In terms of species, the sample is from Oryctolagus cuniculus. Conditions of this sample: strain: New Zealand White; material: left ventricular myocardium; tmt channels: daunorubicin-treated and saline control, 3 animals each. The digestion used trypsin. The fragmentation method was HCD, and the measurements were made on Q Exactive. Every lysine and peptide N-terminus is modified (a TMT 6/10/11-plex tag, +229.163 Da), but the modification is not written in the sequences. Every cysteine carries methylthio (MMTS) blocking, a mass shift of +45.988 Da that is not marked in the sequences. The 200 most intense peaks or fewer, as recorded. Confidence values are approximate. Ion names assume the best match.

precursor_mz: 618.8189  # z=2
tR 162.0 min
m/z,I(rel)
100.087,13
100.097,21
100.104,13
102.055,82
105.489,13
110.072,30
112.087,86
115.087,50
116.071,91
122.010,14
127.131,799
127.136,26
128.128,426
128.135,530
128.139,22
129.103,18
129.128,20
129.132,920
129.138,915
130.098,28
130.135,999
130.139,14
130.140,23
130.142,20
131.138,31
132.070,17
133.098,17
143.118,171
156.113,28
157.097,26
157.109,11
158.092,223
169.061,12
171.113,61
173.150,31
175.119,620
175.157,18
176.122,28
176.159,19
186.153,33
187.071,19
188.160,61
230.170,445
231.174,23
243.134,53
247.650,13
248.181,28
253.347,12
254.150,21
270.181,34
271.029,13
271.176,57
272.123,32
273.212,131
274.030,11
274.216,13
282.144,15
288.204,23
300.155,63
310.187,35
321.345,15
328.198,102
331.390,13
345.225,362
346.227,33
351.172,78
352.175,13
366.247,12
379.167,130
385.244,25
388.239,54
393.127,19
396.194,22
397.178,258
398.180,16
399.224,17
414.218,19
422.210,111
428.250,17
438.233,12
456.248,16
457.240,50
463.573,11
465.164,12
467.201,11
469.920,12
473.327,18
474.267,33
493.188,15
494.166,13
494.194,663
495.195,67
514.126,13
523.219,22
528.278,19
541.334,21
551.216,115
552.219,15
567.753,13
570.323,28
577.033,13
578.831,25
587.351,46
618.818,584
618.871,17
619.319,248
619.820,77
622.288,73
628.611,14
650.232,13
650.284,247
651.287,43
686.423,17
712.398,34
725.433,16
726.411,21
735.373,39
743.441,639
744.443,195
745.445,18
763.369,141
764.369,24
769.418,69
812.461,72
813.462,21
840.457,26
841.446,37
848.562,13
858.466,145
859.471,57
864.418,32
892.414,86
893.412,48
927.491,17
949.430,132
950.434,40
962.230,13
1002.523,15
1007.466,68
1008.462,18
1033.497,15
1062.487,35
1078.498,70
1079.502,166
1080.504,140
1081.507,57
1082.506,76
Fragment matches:
175.119 y1 +R
288.204 y2 +I
345.225 y3 +G
474.267 y4 +E
587.351 y5 +L
686.423 y6 +V
743.441 y7 +G
858.466 y8 +N[Deamidated]
379.167 b1 +C
494.194 b2 +N[Deamidated]
551.216 b3 +G
650.284 b4 +V
763.369 b5 +L
892.414 b6 +E
949.430 b7 +G
157.109 y1-H2O
158.092 y1-NH3
271.176 y2-NH3
328.198 y3-NH3
457.240 y4-NH3
570.323 y5-NH3
725.433 y7-H2O
726.411 y7-NH3
840.457 y8-H2O
841.446 y8-NH3
351.172 a1
523.219 a3
622.288 a4
735.373 a5
864.418 a6
618.818 parent^2+
129.103 int(GV-CO)
143.118 int(GI-CO)
157.097 int(GV)
169.061 int(EG-H2O)
171.113 int(GI)
187.071 int(EG)
243.134 int(LE)
270.181 int(GVL)
272.123 int(N[Deamidated]GV)
282.144 int(LEG-H2O)
300.155 int(LEG)
399.224 int(GVLE)
102.055 Imm-E
112.087 Imm-R-NH3
230.170 whole tag
127.131 reporter ion
127.136 reporter ion
128.128 reporter ion
128.135 reporter ion
128.139 reporter ion
129.128 reporter ion
129.132 reporter ion
129.138 reporter ion
130.135 reporter ion
130.139 reporter ion
130.140 reporter ion
130.142 reporter ion
131.138 reporter ion
176.122 y1 isotope
231.174 whole tag isotope
346.227 y3 isotope
352.175 a1 isotope
495.195 b2 isotope
552.219 b3 isotope
619.319 parent^2+ isotope
619.820 parent^2+ 2nd isotope
651.287 b4 isotope
744.443 y7 isotope
745.445 y7 2nd isotope
764.369 b5 isotope
859.471 y8 isotope
893.412 b6 isotope
950.434 b7 isotope
First choice: CN[Deamidated]GVLEGIR
Certainty: 0.99
Monoisotopic mass: 1235.6205 Da
Bonds covered: 8 of 8
Stretches of unproven order: none